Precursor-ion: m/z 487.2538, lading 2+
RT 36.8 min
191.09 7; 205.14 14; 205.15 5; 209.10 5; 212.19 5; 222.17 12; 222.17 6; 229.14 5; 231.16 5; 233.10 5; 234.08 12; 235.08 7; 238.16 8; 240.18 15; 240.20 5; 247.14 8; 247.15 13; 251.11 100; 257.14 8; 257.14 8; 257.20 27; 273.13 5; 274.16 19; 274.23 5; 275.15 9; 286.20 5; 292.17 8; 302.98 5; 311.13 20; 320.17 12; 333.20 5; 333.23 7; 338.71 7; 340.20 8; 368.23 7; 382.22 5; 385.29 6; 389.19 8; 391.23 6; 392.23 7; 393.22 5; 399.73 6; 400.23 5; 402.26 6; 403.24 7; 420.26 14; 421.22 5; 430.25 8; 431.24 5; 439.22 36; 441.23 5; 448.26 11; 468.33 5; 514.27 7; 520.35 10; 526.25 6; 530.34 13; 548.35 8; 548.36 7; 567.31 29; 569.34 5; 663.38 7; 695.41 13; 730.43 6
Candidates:
1. DYKKKYE, 95%
PTMs: none
Chemical formula: C45H68N10O14
Matched intensity: 17%
Residues whose order the peaks leave open: D1-Y2, Y6-E7
Annotation:
311.13: y2
439.22: y3
567.31: y4
695.41: y5
663.38: b5
421.22: y6-NH3 2+

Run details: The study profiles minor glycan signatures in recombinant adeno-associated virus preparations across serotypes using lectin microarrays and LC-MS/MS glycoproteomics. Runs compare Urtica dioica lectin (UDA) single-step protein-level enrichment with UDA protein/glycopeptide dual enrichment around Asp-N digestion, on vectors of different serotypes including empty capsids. Protein digestion was performed with Asp-N. The data come from timsTOF fleX MALDI-2.